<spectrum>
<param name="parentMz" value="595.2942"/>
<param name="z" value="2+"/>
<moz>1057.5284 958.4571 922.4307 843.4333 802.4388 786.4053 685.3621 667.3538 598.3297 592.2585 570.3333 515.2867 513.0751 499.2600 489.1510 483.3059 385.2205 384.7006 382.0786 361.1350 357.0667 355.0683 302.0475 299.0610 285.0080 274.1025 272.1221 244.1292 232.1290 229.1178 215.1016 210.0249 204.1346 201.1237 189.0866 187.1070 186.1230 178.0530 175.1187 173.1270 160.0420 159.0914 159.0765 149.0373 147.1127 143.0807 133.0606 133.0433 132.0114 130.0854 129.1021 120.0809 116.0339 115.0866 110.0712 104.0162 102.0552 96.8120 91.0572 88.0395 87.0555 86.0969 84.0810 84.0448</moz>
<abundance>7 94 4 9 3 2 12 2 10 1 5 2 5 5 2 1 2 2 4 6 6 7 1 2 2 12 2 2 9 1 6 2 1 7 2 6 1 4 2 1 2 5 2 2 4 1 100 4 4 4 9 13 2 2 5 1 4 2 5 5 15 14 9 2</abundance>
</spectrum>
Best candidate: DLRNVSTGDVN
Chance of being right: 0.99
Modified residues: none; Calculated monoisotopic mass: 1188.5735 Da; Intensity explained: 72%; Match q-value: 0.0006; Protein: Keratin, type I cytoskeletal 10 (KRT10, P13645); Measured neutral mass: 1188.574 Da
Explained peaks:
L/I immonium: 86.0969
N immonium: 87.0555
a1: 88.0395
y1-NH3: 116.0339
y1: 133.0606
int. TG: 159.0765
int. VS: 187.1070
int. ST: 189.0866
a2: 201.1237
y2-NH3: 215.1016
b2: 229.1178
y2: 232.1290
int. GDV: 272.1221
int. TGD: 274.1025
int. STGD: 361.1350
b7-H2O²⁺: 384.7006
b3: 385.2205
int. LRNV: 483.3059
b4: 499.2600
a5: 570.3333
y6: 592.2585
b5: 598.3297
b6-H2O: 667.3538
b6: 685.3621
b7: 786.4053
b8: 843.4333
b9: 958.4571
b10: 1057.5284

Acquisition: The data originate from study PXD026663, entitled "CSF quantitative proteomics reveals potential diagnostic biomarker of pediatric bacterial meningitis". The sample comes from Homo sapiens. Sample conditions: material: cerebrospinal fluid. For digestion, trypsin was used. The spectra were recorded on Q Exactive. Fragment peaks have been charge-reduced to 1+ wherever their charge could be determined.